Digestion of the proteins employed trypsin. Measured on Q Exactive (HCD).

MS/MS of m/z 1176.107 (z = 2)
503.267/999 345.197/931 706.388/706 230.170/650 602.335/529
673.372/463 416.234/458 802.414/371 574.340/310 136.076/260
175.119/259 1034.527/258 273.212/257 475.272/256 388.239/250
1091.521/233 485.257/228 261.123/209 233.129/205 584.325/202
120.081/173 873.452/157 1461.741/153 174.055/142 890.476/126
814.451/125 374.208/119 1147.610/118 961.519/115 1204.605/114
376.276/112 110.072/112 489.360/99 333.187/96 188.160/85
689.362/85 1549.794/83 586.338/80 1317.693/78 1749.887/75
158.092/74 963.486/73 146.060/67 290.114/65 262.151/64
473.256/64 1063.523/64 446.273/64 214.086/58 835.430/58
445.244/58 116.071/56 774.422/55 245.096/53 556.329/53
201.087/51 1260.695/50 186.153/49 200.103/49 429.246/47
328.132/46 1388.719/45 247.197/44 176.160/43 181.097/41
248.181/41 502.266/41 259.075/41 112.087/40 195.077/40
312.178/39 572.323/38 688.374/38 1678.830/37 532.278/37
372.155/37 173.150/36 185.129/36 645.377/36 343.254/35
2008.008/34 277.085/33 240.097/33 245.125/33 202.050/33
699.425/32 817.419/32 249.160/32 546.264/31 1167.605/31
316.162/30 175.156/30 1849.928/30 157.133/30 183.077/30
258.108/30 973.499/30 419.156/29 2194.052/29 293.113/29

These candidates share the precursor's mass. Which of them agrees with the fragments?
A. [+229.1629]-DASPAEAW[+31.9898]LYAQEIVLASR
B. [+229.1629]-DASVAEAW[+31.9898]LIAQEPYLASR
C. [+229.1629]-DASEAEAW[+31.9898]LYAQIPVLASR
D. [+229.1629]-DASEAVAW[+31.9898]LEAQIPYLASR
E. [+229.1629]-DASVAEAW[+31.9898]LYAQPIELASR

B. b and y ions matched to peaks: 7 for A, 24 for B, 7 for C, 15 for D and 18 for E.

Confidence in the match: highly likely, 90%
Annotated peaks:
m/z 112.087: immonium R-17
m/z 136.076: immonium Y
m/z 157.133: internal-IA-28
m/z 158.092: y1-17
m/z 175.119: y1
m/z 183.077: internal-AE-18
m/z 185.129: internal-IA
m/z 200.103: internal-AQ
m/z 201.087: internal-AE
m/z 230.170: whole tag
m/z 233.129: internal-PY-28
m/z 240.097: internal-QE-18
m/z 245.125: y2-17
m/z 258.108: internal-QE
m/z 261.123: internal-PY
m/z 262.151: y2
m/z 290.114: internal-AW[+31.9898]
m/z 316.162: y3-17
m/z 333.187: y3
m/z 345.197: b1
m/z 374.208: internal-PYL
m/z 388.239: a2
m/z 416.234: b2
m/z 419.156: internal-EAW[+31.9898]
m/z 429.246: y4-17
m/z 445.244: internal-W[+31.9898]LI
m/z 446.273: y4
m/z 475.272: a3
m/z 485.257: b3-18
m/z 503.267: b3
m/z 532.278: internal-PYLAS
m/z 574.340: a4
m/z 584.325: b4-18
m/z 602.335: b4
m/z 645.377: a5
m/z 673.372: b5
m/z 688.374: y6-18
m/z 689.362: y6-17
m/z 706.388: y6
m/z 774.422: a6
m/z 802.414: b6
m/z 817.419: y7-18
m/z 835.430: y7
m/z 873.452: b7
m/z 963.486: y8
m/z 1034.527: y9
m/z 1063.523: a8
m/z 1091.521: b8
m/z 1147.610: y10
m/z 1167.605: parent-17^2
m/z 1204.605: b9
m/z 1260.695: y11
m/z 1317.693: b10
m/z 1388.719: b11
m/z 1461.741: y12-17
m/z 1549.794: y13
m/z 1678.830: y14
m/z 1749.887: y15